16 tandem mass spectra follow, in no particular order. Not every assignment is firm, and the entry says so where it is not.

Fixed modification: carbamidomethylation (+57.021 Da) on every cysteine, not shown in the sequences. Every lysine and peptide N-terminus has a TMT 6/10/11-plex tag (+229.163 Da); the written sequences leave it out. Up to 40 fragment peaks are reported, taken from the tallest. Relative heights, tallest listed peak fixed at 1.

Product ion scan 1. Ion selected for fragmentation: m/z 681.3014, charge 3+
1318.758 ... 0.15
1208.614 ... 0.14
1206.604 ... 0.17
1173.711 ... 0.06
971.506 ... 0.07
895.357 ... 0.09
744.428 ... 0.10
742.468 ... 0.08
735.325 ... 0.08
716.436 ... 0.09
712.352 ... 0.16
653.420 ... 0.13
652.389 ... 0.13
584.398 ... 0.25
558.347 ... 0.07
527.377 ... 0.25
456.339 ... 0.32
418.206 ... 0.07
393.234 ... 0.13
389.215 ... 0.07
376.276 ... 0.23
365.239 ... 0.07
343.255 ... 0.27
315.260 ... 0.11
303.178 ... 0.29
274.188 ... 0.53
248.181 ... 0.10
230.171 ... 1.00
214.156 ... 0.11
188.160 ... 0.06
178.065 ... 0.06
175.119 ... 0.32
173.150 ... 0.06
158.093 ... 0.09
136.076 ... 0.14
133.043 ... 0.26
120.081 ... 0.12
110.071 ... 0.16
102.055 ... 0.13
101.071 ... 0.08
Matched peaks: 102.055 E immonium | 133.043 C(cam) immonium | 158.093 y1-NH3 | 175.119 y1 | 230.171 intact tag | 274.188 y2 | 315.260 a1 | 343.255 b1 | 389.215 y3 | 456.339 b2 | 527.377 b3 | 584.398 b4 | 716.436 a5 | 735.325 y5 | 744.428 b5 | 895.357 y6
Sequences that fit: {"LLAGCEGGCCCWDVR": "almost certain"}
Matched intensity: 58%
Bond coverage: 10 of 14
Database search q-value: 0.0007
Protein match: Leucine-rich repeat and WD repeat-containing protein 1 (LRWD1, Q9UFC0)

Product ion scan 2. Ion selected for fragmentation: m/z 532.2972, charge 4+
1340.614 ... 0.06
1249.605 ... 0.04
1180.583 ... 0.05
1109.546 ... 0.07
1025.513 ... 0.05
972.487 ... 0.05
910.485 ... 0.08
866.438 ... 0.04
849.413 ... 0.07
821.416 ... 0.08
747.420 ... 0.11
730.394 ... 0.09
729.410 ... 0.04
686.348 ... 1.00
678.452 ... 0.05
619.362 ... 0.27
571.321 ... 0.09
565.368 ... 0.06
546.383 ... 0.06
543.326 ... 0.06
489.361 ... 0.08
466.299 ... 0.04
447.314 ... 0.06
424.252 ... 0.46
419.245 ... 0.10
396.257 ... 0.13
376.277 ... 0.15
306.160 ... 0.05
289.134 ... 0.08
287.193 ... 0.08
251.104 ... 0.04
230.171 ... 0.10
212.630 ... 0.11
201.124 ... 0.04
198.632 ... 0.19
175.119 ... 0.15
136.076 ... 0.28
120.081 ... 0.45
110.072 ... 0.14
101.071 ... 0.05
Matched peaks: 110.072 H immonium | 230.171 intact tag | 376.277 y1 | 489.361 y2 | 972.487 b7 | 1109.546 b8 | 1180.583 b9 | 1340.614 b10
Sequences that fit: {"NLAEDEAHACAILIK": "highly likely"}
Matched intensity: 14%
Bond coverage: 6 of 14
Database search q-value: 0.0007
Protein match: Lethal(2) giant larvae protein homolog 1 (LLGL1, Q15334)

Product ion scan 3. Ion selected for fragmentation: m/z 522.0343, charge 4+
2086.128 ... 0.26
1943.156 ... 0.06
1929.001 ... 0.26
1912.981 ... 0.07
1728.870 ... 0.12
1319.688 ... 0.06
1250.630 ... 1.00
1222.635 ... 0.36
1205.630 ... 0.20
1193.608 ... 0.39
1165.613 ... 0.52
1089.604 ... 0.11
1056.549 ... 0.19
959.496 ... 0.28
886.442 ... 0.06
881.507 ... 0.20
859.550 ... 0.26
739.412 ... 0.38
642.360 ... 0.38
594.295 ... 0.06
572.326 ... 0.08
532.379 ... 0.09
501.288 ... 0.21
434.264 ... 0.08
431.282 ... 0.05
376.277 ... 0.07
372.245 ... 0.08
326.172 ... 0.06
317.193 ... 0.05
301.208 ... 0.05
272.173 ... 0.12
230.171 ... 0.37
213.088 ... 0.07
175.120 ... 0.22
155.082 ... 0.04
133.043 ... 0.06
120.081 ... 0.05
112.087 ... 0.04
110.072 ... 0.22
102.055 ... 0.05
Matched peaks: 112.087 R-NH3 immonium | 120.081 F immonium | 230.171 intact tag | 376.277 y1 | 532.379 y2 | 859.550 b4 | 881.507 y5 | 1089.604 b6
Sequences that fit: {"SQGKDDDSFDRK": "highly likely"}
Matched intensity: 16%
Bond coverage: 5 of 11
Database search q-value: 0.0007
Protein match: Melanophilin (MLPH, Q9BV36)

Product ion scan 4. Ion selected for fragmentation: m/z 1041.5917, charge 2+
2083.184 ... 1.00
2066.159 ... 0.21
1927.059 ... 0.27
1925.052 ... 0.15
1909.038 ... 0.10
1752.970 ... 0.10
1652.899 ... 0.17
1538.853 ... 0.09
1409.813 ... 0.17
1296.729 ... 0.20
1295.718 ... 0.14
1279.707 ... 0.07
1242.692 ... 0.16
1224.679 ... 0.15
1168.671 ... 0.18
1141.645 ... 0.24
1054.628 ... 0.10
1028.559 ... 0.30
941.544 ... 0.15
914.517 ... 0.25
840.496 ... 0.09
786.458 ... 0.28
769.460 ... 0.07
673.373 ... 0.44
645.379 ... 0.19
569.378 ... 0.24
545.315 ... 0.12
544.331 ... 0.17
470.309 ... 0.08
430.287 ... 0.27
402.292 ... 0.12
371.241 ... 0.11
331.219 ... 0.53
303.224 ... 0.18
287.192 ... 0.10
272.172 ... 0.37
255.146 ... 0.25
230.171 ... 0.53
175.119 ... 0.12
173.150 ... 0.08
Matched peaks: 175.119 y1 | 230.171 intact tag | 255.146 y2-NH3 | 272.172 y2 | 303.224 a1 | 331.219 b1 | 371.241 y3 | 402.292 a2 | 430.287 b2 | 470.309 y4 | 544.331 b3 | 569.378 y5 | 645.379 a4 | 673.373 b4 | 769.460 y7 | 786.458 b5 | 840.496 y8 | 914.517 b6 | 941.544 y9 | 1028.559 b7 | 1054.628 y10 | 1141.645 b8 | 1168.671 y11 | 1224.679 b9-H2O | 1242.692 b9 | 1279.707 y12-NH3 | 1295.718 b10-H2O | 1296.729 y12 | 1409.813 y13 | 1538.853 y14 | 1652.899 y15
Sequences that fit: {"TVNELQNLTAAEVVVPR": "almost certain"}
Matched intensity: 75%
Bond coverage: 15 of 16
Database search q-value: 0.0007
Protein match: Insulin-like growth factor 2 mRNA-binding protein 1 (IGF2BP1, Q9NZI8)

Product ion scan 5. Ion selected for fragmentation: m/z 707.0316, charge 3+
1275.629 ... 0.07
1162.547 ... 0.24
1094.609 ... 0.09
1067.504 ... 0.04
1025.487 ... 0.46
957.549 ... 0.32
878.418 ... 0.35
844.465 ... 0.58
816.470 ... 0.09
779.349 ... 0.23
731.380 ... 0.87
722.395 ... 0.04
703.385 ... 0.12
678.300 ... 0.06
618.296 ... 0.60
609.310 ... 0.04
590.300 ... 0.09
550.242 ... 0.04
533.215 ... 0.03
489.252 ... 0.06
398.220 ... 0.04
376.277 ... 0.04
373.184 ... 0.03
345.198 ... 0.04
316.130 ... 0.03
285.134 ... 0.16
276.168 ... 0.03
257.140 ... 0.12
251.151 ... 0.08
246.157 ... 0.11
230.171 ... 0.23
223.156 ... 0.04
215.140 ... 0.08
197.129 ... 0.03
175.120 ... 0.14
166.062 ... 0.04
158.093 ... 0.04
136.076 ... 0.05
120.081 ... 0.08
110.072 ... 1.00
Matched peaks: 110.072 H immonium | 120.081 F immonium | 158.093 y1-NH3 | 175.120 y1 | 223.156 LH-CO internal | 230.171 intact tag | 251.151 LH internal | 257.140 HF-CO internal | 276.168 y2 | 285.134 HF internal | 345.198 b1 | 373.184 y3-NH3 | 398.220 LHF internal | 489.252 b3 | 533.215 y4-NH3 | 550.242 y4 | 590.300 a4 | 618.296 b4 | 678.300 y5 | 703.385 a5 | 731.380 b5 | 779.349 y6 | 816.470 a6 | 844.465 b6 | 878.418 y7 | 957.549 b7 | 1025.487 y8 | 1094.609 b8 | 1162.547 y9 | 1275.629 y10
Sequences that fit: {"DGSELILHFVTQCNTR": "almost certain"}
Matched intensity: 93%
Bond coverage: 13 of 15
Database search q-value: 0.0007
Protein match: Ubiquinone biosynthesis protein COQ9, mitochondrial (COQ9, O75208)

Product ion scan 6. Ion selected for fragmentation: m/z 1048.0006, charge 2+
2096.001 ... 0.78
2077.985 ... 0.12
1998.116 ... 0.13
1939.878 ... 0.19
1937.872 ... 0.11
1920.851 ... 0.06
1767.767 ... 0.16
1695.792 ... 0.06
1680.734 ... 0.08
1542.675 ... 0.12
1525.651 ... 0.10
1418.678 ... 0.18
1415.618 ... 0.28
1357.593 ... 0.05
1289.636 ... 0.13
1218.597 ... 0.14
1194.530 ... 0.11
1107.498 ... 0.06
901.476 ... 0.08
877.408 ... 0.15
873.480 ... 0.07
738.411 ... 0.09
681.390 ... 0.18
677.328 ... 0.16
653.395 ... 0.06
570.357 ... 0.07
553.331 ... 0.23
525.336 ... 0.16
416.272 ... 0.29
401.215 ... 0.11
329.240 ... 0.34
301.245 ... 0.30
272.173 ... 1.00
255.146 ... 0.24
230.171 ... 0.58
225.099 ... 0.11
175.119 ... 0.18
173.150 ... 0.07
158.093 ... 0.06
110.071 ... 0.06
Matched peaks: 110.071 H immonium | 158.093 y1-NH3 | 175.119 y1 | 225.099 SH internal | 230.171 intact tag | 255.146 y2-NH3 | 272.173 y2 | 301.245 a1 | 329.240 b1 | 401.215 y3 | 416.272 b2 | 525.336 a3 | 553.331 b3 | 653.395 a4 | 677.328 y5 | 681.390 b4 | 738.411 b5 | 873.480 a6 | 877.408 y7 | 901.476 b6 | 1107.498 y9 | 1194.530 y10 | 1218.597 b9 | 1289.636 b10 | 1357.593 y11 | 1418.678 b11 | 1525.651 y13-NH3 | 1542.675 y13
Sequences that fit: {"VSHQGYSTEAEFEEPR": "almost certain"}
Matched intensity: 72%
Bond coverage: 13 of 15
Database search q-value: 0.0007
Protein match: Alpha-2-macroglobulin receptor-associated protein (LRPAP1, P30533)

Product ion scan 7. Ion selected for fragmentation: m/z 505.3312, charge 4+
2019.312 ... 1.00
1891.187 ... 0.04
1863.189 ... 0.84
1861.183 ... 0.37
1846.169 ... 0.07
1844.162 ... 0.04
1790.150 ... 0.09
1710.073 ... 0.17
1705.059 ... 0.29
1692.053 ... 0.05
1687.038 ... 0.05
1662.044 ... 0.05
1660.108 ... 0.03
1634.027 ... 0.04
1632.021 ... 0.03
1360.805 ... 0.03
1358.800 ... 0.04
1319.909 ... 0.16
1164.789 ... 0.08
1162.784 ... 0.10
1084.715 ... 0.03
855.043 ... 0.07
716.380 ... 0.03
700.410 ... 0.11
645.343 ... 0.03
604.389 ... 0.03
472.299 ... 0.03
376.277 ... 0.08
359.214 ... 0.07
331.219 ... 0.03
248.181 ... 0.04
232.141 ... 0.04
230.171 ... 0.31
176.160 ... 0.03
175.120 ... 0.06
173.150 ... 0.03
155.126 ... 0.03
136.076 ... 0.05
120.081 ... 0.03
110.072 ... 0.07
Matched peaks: 230.171 intact tag | 331.219 a1 | 359.214 b1 | 376.277 y1 | 472.299 b2 | 604.389 y3 | 700.410 b4 | 1660.108 y8
Sequences that fit: {"EILDKKVEK": "highly likely"}
Matched intensity: 14%
Bond coverage: 5 of 8
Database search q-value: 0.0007

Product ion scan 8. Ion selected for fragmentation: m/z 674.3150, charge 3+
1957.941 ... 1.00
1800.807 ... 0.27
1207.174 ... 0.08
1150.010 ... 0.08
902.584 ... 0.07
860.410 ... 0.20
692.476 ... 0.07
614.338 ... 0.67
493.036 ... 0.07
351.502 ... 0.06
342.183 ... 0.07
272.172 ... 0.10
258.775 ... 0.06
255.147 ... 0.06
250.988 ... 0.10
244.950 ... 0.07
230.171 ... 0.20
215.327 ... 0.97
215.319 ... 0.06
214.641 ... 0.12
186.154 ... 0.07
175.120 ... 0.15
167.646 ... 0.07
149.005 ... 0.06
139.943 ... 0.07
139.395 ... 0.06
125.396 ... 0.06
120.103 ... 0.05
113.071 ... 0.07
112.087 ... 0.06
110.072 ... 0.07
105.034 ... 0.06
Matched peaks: 112.087 R-NH3 immonium | 175.120 y1 | 214.641 y3++ | 230.171 intact tag | 255.147 y2-NH3 | 272.172 y2 | 614.338 y5 | 860.410 b8
Sequences that fit: {"GGSNGGSNVGM[+15.9949]EDGERPR": "highly likely"}
Matched intensity: 30%
Bond coverage: 5 of 17
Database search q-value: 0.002
Protein match: Protein PRRC2A (PRRC2A, P48634)

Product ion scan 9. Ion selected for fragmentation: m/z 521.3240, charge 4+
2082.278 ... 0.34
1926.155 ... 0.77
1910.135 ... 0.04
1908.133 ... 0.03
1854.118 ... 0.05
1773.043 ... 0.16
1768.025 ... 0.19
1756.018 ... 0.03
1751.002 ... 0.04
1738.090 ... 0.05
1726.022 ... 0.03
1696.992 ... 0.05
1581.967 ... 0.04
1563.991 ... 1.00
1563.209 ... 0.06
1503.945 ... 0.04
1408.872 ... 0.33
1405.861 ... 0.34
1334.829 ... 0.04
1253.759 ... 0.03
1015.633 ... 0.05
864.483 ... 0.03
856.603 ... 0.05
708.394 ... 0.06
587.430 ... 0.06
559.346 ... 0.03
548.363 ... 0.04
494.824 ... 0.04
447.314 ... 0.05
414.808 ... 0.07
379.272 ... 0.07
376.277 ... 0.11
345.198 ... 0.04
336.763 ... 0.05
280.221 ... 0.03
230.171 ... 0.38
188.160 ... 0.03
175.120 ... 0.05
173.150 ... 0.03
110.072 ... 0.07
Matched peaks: 230.171 intact tag | 345.198 b1 | 376.277 y1 | 1738.090 y8 | 2082.278 prec
Sequences that fit: {"DYNQKLKEK": "highly likely"}
Matched intensity: 18%
Bond coverage: 2 of 8
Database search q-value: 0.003
Protein match: DDB1- and CUL4-associated factor 13 (DCAF13, Q9NV06)

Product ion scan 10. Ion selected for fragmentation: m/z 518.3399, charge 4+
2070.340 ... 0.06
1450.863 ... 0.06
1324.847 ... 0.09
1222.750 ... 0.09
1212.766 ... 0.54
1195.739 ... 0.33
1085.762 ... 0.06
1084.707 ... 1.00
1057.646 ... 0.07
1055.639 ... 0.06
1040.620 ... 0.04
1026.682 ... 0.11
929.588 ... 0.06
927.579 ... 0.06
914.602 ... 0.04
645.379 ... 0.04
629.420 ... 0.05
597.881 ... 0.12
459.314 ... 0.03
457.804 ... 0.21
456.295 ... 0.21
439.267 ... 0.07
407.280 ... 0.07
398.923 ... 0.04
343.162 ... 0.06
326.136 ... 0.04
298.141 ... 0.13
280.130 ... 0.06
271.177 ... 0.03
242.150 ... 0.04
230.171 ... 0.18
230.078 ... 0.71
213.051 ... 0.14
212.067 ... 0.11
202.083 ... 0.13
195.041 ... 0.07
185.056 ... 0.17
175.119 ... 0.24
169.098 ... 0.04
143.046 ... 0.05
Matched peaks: 175.119 y1 | 230.171 intact tag | 459.314 a3 | 645.379 b5 | 1085.762 y5 | 2070.340 prec
Sequences that fit: {"VGTASVLQPVKKR": "highly likely"}
Matched intensity: 11%
Bond coverage: 3 of 12
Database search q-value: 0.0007
Protein match: Transcriptional regulator QRICH1 (QRICH1, Q2TAL8)

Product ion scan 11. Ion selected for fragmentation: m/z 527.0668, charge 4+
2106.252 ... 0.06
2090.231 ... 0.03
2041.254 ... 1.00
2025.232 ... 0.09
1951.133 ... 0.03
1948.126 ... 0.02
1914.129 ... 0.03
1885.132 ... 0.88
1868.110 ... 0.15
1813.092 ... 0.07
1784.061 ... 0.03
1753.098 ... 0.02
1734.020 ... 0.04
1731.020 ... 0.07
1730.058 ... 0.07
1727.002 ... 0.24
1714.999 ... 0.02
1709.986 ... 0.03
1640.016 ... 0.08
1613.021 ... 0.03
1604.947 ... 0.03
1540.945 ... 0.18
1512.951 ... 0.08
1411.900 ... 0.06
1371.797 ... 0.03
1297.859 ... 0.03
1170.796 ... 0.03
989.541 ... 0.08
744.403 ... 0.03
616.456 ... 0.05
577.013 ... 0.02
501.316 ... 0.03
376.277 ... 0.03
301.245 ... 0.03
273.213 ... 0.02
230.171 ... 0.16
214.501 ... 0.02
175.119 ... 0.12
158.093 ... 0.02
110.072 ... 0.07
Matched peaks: 158.093 y1-NH3 | 175.119 y1 | 230.171 intact tag | 501.316 y4 | 744.403 y6 | 1297.859 b6-CH4SO | 1371.797 y10 | 1411.900 b7-CH4SO | 1540.945 b8-CH4SO | 1604.947 b8 | 1640.016 b9-CH4SO | 1753.098 b10-CH4SO | 1914.129 b11-NH3
Sequences that fit: {"M[+15.9949]KGNKVNEVLNR": "highly likely"}
Matched intensity: 20%
Bond coverage: 4 of 11
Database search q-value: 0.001
Protein match: GTP-binding protein 4 (GTPBP4, Q9BZE4)

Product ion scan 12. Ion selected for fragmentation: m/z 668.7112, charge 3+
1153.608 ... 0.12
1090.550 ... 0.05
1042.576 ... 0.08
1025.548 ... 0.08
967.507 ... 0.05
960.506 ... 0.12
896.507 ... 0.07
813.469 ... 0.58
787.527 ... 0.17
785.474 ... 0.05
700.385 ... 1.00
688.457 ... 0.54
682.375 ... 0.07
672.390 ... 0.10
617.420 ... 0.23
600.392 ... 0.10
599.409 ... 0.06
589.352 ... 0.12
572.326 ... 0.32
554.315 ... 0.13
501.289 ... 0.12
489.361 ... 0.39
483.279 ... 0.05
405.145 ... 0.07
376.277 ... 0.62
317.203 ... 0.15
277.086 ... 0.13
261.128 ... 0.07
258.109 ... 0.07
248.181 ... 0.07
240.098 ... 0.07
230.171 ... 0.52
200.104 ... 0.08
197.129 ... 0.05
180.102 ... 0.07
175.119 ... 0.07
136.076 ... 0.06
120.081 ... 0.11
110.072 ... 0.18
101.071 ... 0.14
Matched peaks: 101.071 Q immonium | 200.104 AQ internal | 230.171 intact tag | 240.098 EQ-H2O internal | 258.109 EQ internal | 261.128 LM[+15.9949] internal | 277.086 M[+15.9949]E internal | 317.203 b1 | 376.277 y1 | 405.145 M[+15.9949]EQ internal | 483.279 b3-H2O | 489.361 y2 | 501.289 b3 | 554.315 b4-H2O | 572.326 b4 | 599.409 y3-H2O | 600.392 y3-NH3 | 617.420 y3 | 672.390 a5 | 682.375 b5-H2O | 688.457 y4 | 700.385 b5 | 785.474 a6 | 787.527 y5 | 813.469 b6 | 896.507 b7-CH4SO | 960.506 b7 | 1025.548 b8-CH4SO | 1153.608 b9-CH4SO
Sequences that fit: {"SPSAQLM[+15.9949]EQVAQLK": "almost certain"}
Matched intensity: 87%
Bond coverage: 11 of 13
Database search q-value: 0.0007
Protein match: Dynactin subunit 1 (DCTN1, Q14203)

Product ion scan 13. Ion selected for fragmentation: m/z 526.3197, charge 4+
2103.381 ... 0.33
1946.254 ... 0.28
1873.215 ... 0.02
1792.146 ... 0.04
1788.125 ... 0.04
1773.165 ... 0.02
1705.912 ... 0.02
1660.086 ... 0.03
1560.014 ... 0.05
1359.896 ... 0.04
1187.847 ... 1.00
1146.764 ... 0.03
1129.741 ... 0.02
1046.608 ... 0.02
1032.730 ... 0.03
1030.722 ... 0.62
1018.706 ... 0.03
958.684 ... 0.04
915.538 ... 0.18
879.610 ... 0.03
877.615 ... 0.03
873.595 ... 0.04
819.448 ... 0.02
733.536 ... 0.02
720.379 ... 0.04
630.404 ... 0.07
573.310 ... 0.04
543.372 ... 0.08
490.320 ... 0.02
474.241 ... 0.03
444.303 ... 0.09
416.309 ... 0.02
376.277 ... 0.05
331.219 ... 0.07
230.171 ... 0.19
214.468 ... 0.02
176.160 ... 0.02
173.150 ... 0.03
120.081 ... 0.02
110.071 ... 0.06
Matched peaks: 110.071 H immonium | 120.081 F immonium | 230.171 intact tag | 331.219 a1 | 376.277 y1 | 474.241 b2 | 573.310 b3 | 720.379 b4 | 733.536 y2 | 819.448 b5 | 1018.706 y5 | 1129.741 y6-NH3 | 1146.764 y6
Sequences that fit: {"EDVFVHQTAIKK": "highly likely"}
Matched intensity: 16%
Bond coverage: 8 of 11
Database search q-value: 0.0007

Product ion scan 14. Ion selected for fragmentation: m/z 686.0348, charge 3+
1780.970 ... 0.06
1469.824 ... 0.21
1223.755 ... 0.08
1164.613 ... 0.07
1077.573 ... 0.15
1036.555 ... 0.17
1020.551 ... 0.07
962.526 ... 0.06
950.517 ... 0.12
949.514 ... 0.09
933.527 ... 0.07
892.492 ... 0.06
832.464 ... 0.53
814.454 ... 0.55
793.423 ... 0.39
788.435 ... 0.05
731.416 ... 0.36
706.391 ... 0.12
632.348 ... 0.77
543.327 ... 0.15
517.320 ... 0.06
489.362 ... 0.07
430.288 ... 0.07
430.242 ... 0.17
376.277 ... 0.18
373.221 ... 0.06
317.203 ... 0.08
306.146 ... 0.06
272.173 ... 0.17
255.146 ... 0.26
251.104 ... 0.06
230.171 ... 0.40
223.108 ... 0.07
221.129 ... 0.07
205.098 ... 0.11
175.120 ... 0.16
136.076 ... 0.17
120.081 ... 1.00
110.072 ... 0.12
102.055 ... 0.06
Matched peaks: 120.081 F immonium | 136.076 Y immonium | 175.120 y1 | 205.098 FG internal | 223.108 SY-CO internal | 230.171 intact tag | 251.104 SY internal | 255.146 y2-NH3 | 272.173 y2 | 306.146 TFG internal | 317.203 b1 | 373.221 y3 | 430.242 y4 | 430.288 b2 | 517.320 b3 | 543.327 y5 | 632.348 b4 | 706.391 y6 | 731.416 b5 | 793.423 y7 | 814.454 b6-H2O | 832.464 b6 | 892.492 y8 | 949.514 y9 | 1020.551 y10 | 1036.555 b8 | 1077.573 y11 | 1164.613 b10
Sequences that fit: {"SISDVTFGAGVSYIGTPR": "almost certain"}
Matched intensity: 85%
Bond coverage: 17 of 17
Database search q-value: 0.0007
Protein match: Condensin-2 complex subunit D3 (NCAPD3, P42695)

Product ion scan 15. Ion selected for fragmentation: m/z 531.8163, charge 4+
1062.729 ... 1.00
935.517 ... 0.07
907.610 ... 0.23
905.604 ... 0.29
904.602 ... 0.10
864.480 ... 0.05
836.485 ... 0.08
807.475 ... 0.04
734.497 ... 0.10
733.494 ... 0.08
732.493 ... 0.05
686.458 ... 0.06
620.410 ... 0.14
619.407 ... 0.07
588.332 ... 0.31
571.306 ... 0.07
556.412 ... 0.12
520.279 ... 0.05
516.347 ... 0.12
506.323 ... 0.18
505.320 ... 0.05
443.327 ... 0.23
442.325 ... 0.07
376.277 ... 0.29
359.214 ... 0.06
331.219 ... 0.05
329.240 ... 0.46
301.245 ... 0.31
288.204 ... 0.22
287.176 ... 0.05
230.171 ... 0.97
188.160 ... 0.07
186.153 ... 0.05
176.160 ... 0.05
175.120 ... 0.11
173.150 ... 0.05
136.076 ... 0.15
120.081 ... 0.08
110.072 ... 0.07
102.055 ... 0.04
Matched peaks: 102.055 E immonium | 136.076 Y immonium | 230.171 intact tag | 571.306 b3-NH3 | 588.332 b3 | 836.485 a5 | 864.480 b5 | 935.517 b6
Sequences that fit: {"RSDLYAVEMKKP": "more likely than not"}

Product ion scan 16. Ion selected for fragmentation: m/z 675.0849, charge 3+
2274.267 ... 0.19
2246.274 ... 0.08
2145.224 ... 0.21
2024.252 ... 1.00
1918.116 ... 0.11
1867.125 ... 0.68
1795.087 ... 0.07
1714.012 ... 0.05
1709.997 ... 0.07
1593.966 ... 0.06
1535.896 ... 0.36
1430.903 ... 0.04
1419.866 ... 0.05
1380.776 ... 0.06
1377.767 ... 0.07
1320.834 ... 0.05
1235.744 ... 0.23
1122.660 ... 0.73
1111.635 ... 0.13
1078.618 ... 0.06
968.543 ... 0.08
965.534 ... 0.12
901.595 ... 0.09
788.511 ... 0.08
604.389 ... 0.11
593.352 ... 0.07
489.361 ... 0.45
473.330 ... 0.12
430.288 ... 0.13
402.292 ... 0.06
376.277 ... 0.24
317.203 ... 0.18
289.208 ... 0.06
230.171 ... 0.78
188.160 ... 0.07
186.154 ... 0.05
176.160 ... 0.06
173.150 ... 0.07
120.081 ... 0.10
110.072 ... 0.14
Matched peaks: 230.171 intact tag | 289.208 a1 | 317.203 b1 | 376.277 y1 | 402.292 a2 | 430.288 b2 | 489.361 y2 | 593.352 b3 | 604.389 y3 | 788.511 y5 | 901.595 y6 | 1122.660 b6 | 1235.744 b7 | 1419.866 b9 | 1430.903 y9 | 1593.966 y10
Sequences that fit: {"SLYGKDLIADLK": "almost certain"}
Matched intensity: 46%
Bond coverage: 8 of 11
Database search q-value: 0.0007
Protein match: Annexin A6 (ANXA6, P08133)

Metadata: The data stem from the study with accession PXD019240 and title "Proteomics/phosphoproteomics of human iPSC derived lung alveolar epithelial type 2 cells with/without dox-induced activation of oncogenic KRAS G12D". The sample under study is from Homo sapiens. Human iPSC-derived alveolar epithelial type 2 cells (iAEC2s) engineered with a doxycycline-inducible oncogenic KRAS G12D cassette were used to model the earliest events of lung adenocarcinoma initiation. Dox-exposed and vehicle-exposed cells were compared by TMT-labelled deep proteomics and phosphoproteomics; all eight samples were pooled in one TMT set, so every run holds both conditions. Digestion was done with trypsin. MS/MS acquired on Q Exactive HF-X. The software merged each recognised isotope cluster into one peak at charge 1.